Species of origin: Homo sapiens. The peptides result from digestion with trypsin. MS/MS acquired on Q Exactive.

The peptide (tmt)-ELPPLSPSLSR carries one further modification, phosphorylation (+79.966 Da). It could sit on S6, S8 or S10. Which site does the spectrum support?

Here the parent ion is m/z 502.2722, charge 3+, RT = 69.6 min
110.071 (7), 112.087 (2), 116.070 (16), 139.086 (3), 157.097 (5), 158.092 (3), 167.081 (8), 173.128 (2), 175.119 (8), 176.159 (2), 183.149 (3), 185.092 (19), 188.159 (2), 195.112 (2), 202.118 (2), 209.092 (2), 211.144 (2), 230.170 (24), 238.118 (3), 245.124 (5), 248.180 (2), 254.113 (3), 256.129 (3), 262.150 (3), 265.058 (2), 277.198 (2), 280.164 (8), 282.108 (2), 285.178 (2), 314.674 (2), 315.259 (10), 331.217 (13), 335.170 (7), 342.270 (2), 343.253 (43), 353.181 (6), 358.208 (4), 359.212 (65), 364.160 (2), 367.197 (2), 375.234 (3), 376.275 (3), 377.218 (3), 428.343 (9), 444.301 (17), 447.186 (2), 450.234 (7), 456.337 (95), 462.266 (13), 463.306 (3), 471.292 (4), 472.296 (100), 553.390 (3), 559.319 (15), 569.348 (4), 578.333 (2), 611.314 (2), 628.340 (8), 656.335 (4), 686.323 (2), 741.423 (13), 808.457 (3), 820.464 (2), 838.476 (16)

Answer: S6 ((tmt)-ELPPLS(ph)PSLSR). y5 2+ at 280.164, y4 at 462.266 and y5 at 559.319 will fit S6 but will not fit S8. The site that agrees with y5 2+ at 280.164, y4 at 462.266 and y5 at 559.319 is S6 and not S10.

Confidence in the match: 0.99
Assignments:
imm R-NH3 112.087
int. PS-CO 157.097
y1-NH3 158.092
int. PS-H2O 167.081
y1 175.119
int. LP-CO 183.149
int. PS 185.092
int. PP 195.112
int. LP 211.144
intact tag 230.170
y2-NH3 245.124
y2 262.150
int. S(ph)P 265.058
y5 2+ 280.164
y6-H3PO4 2+ 314.674
a1 331.217
y3-NH3 358.208
b1 359.212
y3 375.234
a2 444.301
y4 462.266
b2 472.296
y5 559.319
b3 569.348
y6-H3PO4 628.340
y7-H3PO4 741.423
y8-H3PO4 838.476